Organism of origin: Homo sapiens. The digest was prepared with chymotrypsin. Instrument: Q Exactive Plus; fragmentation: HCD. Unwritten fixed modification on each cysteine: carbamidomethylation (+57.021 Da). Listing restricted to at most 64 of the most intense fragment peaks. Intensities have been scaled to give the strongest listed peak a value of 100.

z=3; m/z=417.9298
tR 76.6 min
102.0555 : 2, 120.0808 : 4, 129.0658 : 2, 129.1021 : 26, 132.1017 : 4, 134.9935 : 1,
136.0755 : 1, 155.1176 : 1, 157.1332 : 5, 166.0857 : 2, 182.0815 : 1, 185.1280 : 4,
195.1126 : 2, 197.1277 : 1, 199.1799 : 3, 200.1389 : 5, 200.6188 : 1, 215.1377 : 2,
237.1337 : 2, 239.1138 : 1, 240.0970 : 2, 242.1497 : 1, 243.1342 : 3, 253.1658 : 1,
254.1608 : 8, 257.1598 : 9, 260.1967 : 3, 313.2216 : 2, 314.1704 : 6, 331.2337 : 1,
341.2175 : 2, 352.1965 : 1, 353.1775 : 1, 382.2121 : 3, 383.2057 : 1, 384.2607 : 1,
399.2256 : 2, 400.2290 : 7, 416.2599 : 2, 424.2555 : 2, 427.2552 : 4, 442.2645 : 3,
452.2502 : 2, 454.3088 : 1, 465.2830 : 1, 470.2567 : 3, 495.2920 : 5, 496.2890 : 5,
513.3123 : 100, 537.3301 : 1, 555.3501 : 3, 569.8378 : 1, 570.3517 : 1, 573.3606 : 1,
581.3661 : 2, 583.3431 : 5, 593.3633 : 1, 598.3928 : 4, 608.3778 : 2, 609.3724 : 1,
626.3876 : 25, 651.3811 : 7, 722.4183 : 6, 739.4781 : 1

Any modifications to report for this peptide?
No modifications to list.

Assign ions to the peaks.
102.0555  immonium E
132.1017  y1
157.1332  internal AL-CO
185.1280  internal AL
200.1389  b2
242.1497  y2-H2O
243.1342  y2-NH3
253.1658  b3-H2O
254.1608  internal PR
257.1598  b5^2
313.2216  internal KAL
314.1704  internal ALE
384.2607  b4
416.2599  y3
427.2552  internal ALEI
442.2645  internal KALE
495.2920  b5-H2O
496.2890  y4-NH3
513.3123  b5
598.3928  a6
608.3778  b6-H2O
609.3724  b6-NH3
626.3876  b6
739.4781  b7

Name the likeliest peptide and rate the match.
{"AKALEIIPRQL": 0.99}